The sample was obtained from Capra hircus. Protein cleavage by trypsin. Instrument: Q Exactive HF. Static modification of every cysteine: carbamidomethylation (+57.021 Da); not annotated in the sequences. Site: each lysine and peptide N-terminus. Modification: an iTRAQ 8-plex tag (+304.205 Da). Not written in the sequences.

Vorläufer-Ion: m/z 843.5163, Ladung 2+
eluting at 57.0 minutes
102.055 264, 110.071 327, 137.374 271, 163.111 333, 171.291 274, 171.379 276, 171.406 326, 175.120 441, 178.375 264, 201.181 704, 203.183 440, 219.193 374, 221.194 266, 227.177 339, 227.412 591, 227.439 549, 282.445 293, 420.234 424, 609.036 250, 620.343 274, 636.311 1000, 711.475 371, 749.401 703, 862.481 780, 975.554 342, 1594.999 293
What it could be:
1. DTDLLILFK (95%)
Modified residues: only the fixed ones | Calculated monoisotopic mass: 1685.0225 Da | Error: -2.6 ppm | Share of listed intensity explained: 34% | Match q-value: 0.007 | Observed mass: 1685.018 Da
Assignments: b1+ at 420.23, b3+ at 636.31, y3+ at 711.48, b4+ at 749.40, b5+ at 862.48, b6+ at 975.55